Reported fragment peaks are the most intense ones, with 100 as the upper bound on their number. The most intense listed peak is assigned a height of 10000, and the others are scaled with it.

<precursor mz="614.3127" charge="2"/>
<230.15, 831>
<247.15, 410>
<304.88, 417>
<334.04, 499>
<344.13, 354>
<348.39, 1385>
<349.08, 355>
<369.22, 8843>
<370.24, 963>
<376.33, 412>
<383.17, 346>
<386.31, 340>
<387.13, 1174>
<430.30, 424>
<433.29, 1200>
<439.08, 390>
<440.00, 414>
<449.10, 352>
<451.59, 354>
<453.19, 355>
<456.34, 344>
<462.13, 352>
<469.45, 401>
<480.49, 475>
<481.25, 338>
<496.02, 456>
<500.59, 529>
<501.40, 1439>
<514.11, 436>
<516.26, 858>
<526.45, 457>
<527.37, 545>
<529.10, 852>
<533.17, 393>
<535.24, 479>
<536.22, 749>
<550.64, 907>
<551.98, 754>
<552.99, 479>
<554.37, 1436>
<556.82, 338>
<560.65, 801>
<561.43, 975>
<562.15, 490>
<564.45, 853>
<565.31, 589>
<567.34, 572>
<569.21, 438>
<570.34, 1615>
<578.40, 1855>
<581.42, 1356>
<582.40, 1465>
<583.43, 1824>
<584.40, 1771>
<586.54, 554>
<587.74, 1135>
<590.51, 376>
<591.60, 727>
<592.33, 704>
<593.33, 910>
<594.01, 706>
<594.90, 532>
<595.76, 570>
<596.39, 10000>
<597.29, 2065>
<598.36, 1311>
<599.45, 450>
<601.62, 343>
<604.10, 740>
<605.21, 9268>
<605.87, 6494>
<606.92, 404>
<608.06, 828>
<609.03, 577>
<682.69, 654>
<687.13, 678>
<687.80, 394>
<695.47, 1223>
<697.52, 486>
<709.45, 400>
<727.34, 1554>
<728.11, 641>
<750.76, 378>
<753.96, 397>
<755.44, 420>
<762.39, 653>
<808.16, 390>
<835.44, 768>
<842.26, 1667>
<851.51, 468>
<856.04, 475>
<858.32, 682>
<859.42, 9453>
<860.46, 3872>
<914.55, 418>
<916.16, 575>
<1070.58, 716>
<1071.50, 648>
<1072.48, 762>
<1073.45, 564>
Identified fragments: 369.22 y3; 370.24 y3 iso1; 386.31 b1; 501.40 b2; 605.21 precursor-H2O^2; 727.34 y6; 859.42 b5; 860.46 b5 iso1
Putative peptide: [TMT6plex]-RDWGDHGR (prob. 0.80)
Neutral mass: 1226.611 Da

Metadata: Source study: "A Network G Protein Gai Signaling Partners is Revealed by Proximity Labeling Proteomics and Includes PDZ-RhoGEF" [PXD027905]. The sample derives from Homo sapiens. The protease here was trypsin. For these measurements the instrument was Orbitrap Fusion and fragmentation was done by CID. The fragment scans are low resolution (about ±0.5 m/z).